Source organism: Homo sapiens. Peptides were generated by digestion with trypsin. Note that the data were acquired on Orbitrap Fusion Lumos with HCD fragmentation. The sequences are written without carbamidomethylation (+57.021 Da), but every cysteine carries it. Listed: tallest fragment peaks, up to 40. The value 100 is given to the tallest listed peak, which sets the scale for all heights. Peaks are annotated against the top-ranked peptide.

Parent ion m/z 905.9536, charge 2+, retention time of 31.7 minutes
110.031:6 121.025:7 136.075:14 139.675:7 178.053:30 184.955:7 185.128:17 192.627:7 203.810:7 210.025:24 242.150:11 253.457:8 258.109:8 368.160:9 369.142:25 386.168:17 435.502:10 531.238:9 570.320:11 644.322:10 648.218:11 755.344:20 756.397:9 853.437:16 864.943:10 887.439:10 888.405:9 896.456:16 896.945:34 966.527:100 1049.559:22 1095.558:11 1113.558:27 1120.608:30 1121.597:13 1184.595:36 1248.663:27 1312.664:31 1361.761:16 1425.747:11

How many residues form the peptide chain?
16 residues in total.

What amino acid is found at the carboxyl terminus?
Residue: arginine (R).

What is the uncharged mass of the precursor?
1809.893 Da, i.e. (m/z − 1.00728) × 2.

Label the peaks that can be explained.
m/z 185.13: y1 +R[+10.0083]
m/z 570.32: y5
m/z 756.40: y7 +AD
m/z 966.53: y9 +PL
m/z 1113.56: y10 +M[+15.9949]
m/z 1184.60: y11 +A
m/z 1312.66: y12 +Q
m/z 1425.75: y13 +I
m/z 258.11: b2 +QE
m/z 386.17: b3 +Q
m/z 1049.56: y10-CH4SO
m/z 1095.56: y10-H2O
m/z 1120.61: y11-CH4SO
m/z 1248.66: y12-CH4SO
m/z 368.16: b3-H2O
m/z 369.14: b3-NH3
m/z 896.95: p-H2O++
m/z 242.15: internal-QI

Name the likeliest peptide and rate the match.
QEQIQAM[+15.9949]PLADSQAVR[+10.0083] [very high]

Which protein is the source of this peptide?
Plectin (PLEC, Q15149), residues 1367 to 1382.